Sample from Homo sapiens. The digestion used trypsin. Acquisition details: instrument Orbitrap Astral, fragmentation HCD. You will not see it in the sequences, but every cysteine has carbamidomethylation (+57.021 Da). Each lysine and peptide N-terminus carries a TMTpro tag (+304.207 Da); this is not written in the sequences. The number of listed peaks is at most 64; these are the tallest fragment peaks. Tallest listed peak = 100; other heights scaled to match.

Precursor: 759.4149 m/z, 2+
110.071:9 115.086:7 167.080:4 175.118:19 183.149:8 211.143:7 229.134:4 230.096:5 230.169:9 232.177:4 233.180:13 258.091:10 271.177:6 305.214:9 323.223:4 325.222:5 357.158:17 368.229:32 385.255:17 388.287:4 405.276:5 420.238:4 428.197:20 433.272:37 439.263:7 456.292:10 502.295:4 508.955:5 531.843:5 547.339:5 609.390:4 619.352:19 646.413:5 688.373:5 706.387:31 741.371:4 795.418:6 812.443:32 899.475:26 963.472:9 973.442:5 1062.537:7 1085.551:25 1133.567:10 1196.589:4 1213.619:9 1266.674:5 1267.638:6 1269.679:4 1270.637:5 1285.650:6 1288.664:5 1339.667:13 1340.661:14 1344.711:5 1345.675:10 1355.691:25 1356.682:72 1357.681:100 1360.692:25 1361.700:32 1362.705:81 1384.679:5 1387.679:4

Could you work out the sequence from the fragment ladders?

The precursor ion (m/z 759.4149, charge 2+) has a neutral mass of 1516.815 Da.

Series: y; read from: C-terminus; start: water plus a proton (19.018):
y1 175.118: +156.100 = R
y3 385.255: +210.137 = tentatively L/I + P, order unknown
y4 456.292: +71.037 = A
y 812.443: +356.151 = a stretch that the mass alone does not identify
y 899.475: +87.032 = S
y 1085.551: +186.076 = W
Interval from the last y ion to the full peptide (MH+): 432.27 = Q with the terminal +304.21

Starting from a proton (1.007), the b series reads from the N-terminus:
b1 433.272: +432.265 = Q with the terminal +304.21
b2 619.352: +186.080 = W
b3 706.387: +87.035 = S
b5 963.472: +257.085 = tentatively C(+57.02) + P, or E + Q, order unknown
b6 1062.537: +99.065 = V
b7 1133.567: +71.030 = A
Step from the last b ion to MH+ less water: 366.24 = a stretch that the mass alone does not identify

Putting the steps together: QWS<gap 257.085>VA<gap 210.137>R. This is not a full sequence.

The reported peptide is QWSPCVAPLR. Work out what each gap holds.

PC[+57.0215] weighs 257.083, for the gap of 257.085.
PL weighs 210.137, for the gap of 210.137.
Total: 1516.815 Da calculated, 1516.815 Da from the precursor.

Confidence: 0.99
Peak identities: 175.118 y_1; 271.177 y_2-17; 305.214 cleaved tag; 357.158 internal-PCV; 368.229 y_3-17; 385.255 y_3; 405.276 a_1; 428.197 internal-PCVA; 433.272 b_1; 439.263 y_4-17; 456.292 y_4; 619.352 b_2; 688.373 b_3-18; 706.387 b_3; 795.418 y_7-17; 812.443 y_7; 899.475 y_8; 963.472 b_5; 1062.537 b_6; 1085.551 y_9; 1133.567 b_7